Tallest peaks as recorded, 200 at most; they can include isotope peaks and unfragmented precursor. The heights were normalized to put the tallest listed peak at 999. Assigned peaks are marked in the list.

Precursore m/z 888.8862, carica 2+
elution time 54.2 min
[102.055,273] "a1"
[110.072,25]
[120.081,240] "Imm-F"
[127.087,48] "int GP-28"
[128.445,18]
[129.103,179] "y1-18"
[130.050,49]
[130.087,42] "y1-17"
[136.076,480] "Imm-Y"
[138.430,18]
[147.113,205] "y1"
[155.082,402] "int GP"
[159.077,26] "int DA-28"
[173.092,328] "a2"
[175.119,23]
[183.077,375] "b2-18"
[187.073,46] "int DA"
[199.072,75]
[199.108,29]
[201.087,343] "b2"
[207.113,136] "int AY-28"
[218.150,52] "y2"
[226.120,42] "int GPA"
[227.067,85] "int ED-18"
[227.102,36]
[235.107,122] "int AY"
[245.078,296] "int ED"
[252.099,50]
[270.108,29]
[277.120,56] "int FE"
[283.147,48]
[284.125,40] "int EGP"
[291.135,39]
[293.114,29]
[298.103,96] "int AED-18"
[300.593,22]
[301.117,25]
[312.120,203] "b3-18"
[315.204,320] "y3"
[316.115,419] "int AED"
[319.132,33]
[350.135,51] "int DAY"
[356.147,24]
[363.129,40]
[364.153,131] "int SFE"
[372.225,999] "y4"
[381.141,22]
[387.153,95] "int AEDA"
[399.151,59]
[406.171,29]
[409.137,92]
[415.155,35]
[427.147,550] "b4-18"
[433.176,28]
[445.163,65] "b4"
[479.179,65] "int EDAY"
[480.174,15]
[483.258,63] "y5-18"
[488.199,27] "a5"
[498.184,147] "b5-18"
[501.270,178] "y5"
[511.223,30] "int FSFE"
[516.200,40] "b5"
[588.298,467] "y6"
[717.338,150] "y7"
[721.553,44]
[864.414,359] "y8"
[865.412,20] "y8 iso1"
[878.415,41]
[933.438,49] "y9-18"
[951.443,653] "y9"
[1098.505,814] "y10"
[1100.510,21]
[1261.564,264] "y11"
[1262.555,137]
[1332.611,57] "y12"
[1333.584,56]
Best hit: EAEDAYFSFESEGPAK - 98%
Modified residues: none | Chemical formula: C79H109N17O30 | Calculated mass: 1775.7526 Da | From protein: Ig-like domain-containing protein (TPHV1_120073, A0A0B7GQT3) | Observed mass: 1775.758 Da | Order taken from the database: E1-A2, E3-D4

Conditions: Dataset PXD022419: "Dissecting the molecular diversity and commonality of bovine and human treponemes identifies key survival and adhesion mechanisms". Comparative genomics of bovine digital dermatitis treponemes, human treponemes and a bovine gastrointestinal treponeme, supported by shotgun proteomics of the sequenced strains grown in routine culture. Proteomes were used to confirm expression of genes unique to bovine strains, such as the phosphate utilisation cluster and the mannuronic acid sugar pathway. Sample conditions: material: cell pellet. Enzymatic digestion was performed using trypsin. Acquired on Q Exactive.